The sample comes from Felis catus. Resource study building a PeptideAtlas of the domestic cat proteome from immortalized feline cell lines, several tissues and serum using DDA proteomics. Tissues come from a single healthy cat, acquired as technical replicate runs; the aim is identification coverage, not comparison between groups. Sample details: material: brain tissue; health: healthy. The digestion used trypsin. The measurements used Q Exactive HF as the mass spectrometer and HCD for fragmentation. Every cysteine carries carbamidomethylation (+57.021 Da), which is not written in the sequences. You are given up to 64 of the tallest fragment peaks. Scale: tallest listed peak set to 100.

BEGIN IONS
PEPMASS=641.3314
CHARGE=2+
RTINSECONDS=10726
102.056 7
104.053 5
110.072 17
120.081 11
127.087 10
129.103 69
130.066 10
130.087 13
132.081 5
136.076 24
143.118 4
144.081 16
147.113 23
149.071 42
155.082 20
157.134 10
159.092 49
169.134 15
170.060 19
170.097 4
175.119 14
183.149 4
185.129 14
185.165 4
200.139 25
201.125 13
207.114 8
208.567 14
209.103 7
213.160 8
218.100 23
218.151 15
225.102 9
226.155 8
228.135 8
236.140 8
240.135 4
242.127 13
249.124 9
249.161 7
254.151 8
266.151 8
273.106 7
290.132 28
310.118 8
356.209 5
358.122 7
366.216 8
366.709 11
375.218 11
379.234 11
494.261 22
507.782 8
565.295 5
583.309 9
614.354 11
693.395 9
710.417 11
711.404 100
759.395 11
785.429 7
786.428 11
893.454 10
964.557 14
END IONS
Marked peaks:
147.113	y1
218.151	y2
614.354	y6
711.404	y7
356.209	y7(2+)
964.557	y10
129.103	y1-H2O
130.087	y1-NH3
200.139	y2-H2O
201.125	y2-NH3
290.132	a2
254.151	int GPV
266.151	int PPA
379.234	int PPAI
494.261	int PPAIN[+0.9840]
104.053	M immonium
159.092	W immonium
Proposed peptide: WMGPVPPAIN[+0.9840]AK - 0.75
Precursor neutral mass: 1280.648 Da